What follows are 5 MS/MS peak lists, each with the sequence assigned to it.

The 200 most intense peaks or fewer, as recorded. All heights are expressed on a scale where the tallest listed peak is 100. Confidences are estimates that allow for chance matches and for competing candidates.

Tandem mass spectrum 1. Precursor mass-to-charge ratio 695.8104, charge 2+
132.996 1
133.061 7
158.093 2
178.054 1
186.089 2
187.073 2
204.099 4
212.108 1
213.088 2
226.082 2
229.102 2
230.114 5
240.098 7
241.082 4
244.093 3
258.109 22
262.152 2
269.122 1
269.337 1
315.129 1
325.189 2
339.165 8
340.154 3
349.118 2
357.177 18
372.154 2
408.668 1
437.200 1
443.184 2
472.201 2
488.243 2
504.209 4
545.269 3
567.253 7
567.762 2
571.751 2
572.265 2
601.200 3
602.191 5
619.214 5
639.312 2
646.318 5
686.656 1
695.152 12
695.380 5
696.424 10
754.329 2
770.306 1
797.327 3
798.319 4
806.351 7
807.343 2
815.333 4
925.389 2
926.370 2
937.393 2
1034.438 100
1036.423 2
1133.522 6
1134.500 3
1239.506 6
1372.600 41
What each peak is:
* 262.152 = y2 +SR
* 488.243 = y4 +PE
* 545.269 = y5 +G
* 646.318 = y6 +T
* 806.351 = y7 +C[Carbamidomethyl]
* 937.393 = y8 +M
* 1034.438 = y9 +P
* 1133.522 = y10 +V
* 567.253 = y10²⁺
* 258.109 = b2 +QE
* 357.177 = b3 +V
* 158.093 = y1-NH3
* 240.098 = b2-H2O
* 241.082 = b2-NH3
* 339.165 = b3-H2O
* 340.154 = b3-NH3
* 437.200 = b4-NH3
* 230.114 = a2
* 229.102 = int PM
Ranking:
  QEVPMC[Carbamidomethyl]TGPESR: firm
Formula: C55H91N17O21S2
Mass error: +3.3 ppm
Matched intensity: 56%
Measured neutral mass: 1389.606 Da
Residues the ladder does not order: Q1-E2, P9-E10, S11-R12

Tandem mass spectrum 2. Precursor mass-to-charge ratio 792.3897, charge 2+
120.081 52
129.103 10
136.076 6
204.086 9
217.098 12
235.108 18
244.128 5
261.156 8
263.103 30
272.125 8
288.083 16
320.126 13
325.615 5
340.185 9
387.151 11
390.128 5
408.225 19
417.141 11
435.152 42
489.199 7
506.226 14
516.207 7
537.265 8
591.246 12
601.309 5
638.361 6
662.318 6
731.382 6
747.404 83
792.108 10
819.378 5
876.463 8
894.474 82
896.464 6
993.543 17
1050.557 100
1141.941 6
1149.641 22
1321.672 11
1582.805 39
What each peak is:
* 261.156 = y2 +NK
* 408.225 = y3 +F
* 537.265 = y4 +E
* 747.404 = y6 +PL
* 894.474 = y7 +F
* 993.543 = y8 +V
* 1050.557 = y9 +G
* 1149.641 = y10 +V
* 1321.672 = y12 +GD
* 263.103 = b2 +FD
* 320.126 = b3 +G
* 435.152 = b4 +D
* 591.246 = b6 +VG
* 129.103 = y1-H2O
* 244.128 = y2-NH3
* 876.463 = y7-H2O
* 417.141 = b4-H2O
* 516.207 = b5-H2O
* 235.108 = a2
* 272.125 = int GDV
* 288.083 = int DGD
* 340.185 = int PLE
* 387.151 = int DGDV
* 120.081 = imm(F)
Ranking:
  FDGDVGVFPLEFNK: firm
Formula: C75H106N16O22
Mass error: -1.2 ppm
Matched intensity: 80%
Measured neutral mass: 1582.765 Da
Residues the ladder does not order: F1-D2, P9-L10, N13-K14

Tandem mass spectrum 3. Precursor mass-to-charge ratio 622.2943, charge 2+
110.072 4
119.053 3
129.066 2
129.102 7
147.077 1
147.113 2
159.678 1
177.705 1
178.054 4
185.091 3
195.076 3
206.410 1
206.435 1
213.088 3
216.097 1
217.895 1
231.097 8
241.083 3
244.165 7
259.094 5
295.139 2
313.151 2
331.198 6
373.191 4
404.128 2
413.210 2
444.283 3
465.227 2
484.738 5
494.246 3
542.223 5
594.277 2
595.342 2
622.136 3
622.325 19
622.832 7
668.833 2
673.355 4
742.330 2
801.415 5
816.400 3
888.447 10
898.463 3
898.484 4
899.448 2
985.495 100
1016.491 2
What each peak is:
* 147.113 = y1 +K
* 244.165 = y2 +P
* 331.198 = y3 +S
* 444.283 = y4 +I
* 673.355 = y6 +ND
* 801.415 = y7 +Q
* 888.447 = y8 +S
* 985.495 = y9 +P
* 259.094 = b2 +EE
* 129.102 = y1-H2O
* 484.738 = y9-NH3²⁺
* 241.083 = b2-H2O
* 231.097 = a2
* 185.091 = int PS
* 216.097 = int SQ
* 295.139 = int PSQ-H2O
* 313.151 = int PSQ
* 542.223 = int PSQND
Ranking:
  EEPSQNDISPK: firm
Formula: C51H82N14O22
Mass error: +1.0 ppm
Matched intensity: 66%
Measured neutral mass: 1242.574 Da
Residues the ladder does not order: N6-D7

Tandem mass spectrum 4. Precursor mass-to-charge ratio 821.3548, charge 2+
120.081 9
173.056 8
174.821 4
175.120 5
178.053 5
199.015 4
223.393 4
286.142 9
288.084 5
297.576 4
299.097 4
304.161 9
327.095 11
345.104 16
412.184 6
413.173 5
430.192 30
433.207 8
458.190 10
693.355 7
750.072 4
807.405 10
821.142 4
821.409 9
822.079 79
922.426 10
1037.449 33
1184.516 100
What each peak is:
* 175.120 = y1 +R
* 304.161 = y2 +E
* 433.207 = y3 +E
* 693.355 = y5 +FI
* 807.405 = y6 +N
* 922.426 = y7 +D
* 1037.449 = y8 +D
* 1184.516 = y9 +F
* 173.056 = b2 +GD
* 288.084 = b3 +D
* 345.104 = b4 +G
* 458.190 = b5 +I
* 327.095 = b4-H2O
* 430.192 = a5
* 286.142 = int DGI
* 120.081 = imm(F)
Ranking:
  GDDGIFDDNFIEER: firm
Formula: C70H100N18O28
Mass error: -0.2 ppm
Matched intensity: 68%
Measured neutral mass: 1640.695 Da
Residues the ladder does not order: G1-D2, F10-I11

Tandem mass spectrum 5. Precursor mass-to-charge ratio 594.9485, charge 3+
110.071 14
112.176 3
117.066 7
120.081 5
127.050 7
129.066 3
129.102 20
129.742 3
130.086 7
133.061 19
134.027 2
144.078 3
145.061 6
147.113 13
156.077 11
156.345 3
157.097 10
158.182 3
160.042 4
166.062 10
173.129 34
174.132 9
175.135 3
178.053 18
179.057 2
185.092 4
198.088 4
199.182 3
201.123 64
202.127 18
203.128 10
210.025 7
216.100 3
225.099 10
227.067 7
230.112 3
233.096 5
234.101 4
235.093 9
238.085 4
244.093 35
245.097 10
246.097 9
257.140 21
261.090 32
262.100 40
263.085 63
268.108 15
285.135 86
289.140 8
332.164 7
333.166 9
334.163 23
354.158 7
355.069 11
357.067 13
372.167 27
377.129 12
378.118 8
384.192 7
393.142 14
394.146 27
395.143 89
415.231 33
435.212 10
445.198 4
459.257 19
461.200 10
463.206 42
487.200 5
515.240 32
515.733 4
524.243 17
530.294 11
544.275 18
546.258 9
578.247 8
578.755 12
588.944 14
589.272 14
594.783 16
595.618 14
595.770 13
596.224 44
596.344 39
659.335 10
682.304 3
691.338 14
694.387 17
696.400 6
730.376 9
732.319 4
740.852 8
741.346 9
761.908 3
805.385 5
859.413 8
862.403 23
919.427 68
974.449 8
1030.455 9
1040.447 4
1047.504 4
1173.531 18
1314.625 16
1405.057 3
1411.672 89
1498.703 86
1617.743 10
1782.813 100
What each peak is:
* 147.113 = y1 +K
* 459.257 = y4 +PSQ
* 530.294 = y5 +A
* 659.335 = y6 +E
* 730.376 = y7 +A
* 859.413 = y8 +E
* 974.449 = y9 +D
* 1314.625 = y12 +PDK
* 1411.672 = y13 +P
* 1498.703 = y14 +S
* 285.135 = b2 +FH
* 372.167 = b3 +S
* 129.102 = y1-H2O
* 130.086 = y1-NH3
* 740.852 = y14-H2O²⁺
* 741.346 = y14-NH3²⁺
* 1617.743 = y15-H2O
* 354.158 = b3-H2O
* 257.140 = a2
* 588.944 = p-H2O³⁺
* 384.192 = int APSQ
* 682.304 = int PPDKDE
* 110.071 = imm(H)
* 120.081 = imm(F)
Ranking:
  FHSPPDKDEAEAPSQK: firm
Formula: C77H115N21O28
Mass error: +0.9 ppm
Matched intensity: 27%
Measured neutral mass: 1781.824 Da
Residues the ladder does not order: F1-H2, P5-K7, P13-Q15

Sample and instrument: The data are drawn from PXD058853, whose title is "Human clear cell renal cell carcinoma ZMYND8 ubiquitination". The sample was taken from Homo sapiens. Proteins were proteolysed with trypsin. MS used: LTQ Orbitrap Elite. The peak lists were processed by MaxQuant, which moves fragments of known charge to their 1+ m/z.